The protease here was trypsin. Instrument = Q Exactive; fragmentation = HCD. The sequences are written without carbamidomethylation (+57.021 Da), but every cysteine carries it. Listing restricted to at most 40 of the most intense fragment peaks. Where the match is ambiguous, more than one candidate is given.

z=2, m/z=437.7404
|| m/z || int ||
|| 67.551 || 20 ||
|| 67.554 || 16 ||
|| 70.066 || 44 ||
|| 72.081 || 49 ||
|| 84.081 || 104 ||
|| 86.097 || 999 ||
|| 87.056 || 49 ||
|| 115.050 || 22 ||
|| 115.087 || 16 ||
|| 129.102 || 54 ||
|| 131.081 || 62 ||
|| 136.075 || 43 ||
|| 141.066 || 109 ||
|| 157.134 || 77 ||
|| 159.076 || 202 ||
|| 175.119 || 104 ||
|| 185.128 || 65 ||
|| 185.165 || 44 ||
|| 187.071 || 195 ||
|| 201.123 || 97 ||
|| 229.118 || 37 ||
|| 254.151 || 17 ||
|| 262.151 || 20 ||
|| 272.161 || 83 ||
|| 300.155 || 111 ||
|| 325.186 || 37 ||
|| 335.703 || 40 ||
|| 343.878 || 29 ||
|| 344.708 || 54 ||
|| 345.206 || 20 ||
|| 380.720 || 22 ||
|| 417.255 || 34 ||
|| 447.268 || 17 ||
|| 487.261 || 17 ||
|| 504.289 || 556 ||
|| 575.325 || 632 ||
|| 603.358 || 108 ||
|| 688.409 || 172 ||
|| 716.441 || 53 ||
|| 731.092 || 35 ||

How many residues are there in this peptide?
Its length is 7 residues.

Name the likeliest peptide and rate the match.
ADLASK[GG]R
Confidence in the match: very high

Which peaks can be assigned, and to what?
175.119	y1 +R
417.255	y2 +K[GG]
504.289	y3 +S
575.325	y4 +A
688.409	y5 +L
344.708	y5²⁺
187.071	b2 +AD
300.155	b3 +L
487.261	y3-NH3
335.703	y5-H2O²⁺
159.076	a2
272.161	a3
157.134	internal LA-CO
185.128	internal LA
201.123	internal DL-CO
229.118	internal DL
86.097	immonium L/I

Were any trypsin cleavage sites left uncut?
No, none.

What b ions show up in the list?
b2 and b3.

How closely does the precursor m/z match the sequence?
The error is -0.7 ppm relative to the theoretical m/z of 437.7407.